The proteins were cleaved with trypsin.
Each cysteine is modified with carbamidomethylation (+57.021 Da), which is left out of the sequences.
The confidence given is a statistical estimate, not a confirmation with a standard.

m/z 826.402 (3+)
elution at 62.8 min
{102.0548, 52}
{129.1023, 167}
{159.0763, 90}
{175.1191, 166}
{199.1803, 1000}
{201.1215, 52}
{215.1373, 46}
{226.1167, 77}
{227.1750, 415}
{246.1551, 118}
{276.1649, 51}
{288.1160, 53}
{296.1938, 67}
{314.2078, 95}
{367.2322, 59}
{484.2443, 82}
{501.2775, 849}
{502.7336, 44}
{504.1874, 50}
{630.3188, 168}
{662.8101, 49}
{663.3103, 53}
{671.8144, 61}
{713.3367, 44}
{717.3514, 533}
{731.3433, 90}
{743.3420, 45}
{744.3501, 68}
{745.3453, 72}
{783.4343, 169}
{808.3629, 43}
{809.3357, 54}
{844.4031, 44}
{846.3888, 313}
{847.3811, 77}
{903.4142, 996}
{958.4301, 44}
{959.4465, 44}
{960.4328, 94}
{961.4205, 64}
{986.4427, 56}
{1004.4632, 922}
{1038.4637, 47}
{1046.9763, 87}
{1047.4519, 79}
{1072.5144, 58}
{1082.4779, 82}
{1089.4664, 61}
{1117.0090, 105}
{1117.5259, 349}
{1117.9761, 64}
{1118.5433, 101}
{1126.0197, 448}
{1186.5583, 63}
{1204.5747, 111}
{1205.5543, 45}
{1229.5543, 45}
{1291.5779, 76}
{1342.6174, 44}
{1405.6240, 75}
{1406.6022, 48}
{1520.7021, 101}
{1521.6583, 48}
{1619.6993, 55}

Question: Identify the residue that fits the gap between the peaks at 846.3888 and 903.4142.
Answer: Gap 57.0254: glycine (G), residue mass 57.0215.

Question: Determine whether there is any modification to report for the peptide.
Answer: No reportable modification.

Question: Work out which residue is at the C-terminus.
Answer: R (arginine).

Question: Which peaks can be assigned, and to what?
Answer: y1 +R at 175.1191 | y2 +T at 276.1649 | y4 +PQ at 501.2775 | y5 +E at 630.3188 | y6 +S at 717.3514 | y7 +E at 846.3888 | y8 +G at 903.4142 | y9 +T at 1004.4632 | y9(2+) at 502.7336 | y11 +SL at 1204.5747 | y14 +DNS at 1520.7021 | y19(2+) at 1046.9763 | y21(2+) +SA at 1126.0197 | b2 +IL at 227.1750 | b3 +S at 314.2078 | y4-NH3 at 484.2443 | y9-H2O at 986.4427 | y11-H2O at 1186.5583 | y19-NH3(2+) at 1038.4637 | y21-H2O(2+) at 1117.0090 | b3-H2O at 296.1938 | b4-H2O at 367.2322 | b7-NH3 at 713.3367 | b13-H2O at 1342.6174 | b13-H2O(2+) at 671.8144 | a2 at 199.1803 | int(SA) at 159.0763 | int(LS) at 201.1215 | int(LT) at 215.1373 | int(PQ) at 226.1167 | int(TGE) at 288.1160 | imm(E) at 102.0548

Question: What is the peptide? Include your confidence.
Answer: ILSAQGCKVDNSSLTGESEPQTR - near certain

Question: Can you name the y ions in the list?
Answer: y1, y2, y4, y5, y6, y7, y8, y9, y11, y14, y19 and y21.

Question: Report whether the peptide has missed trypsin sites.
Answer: Yes, 1: after K8.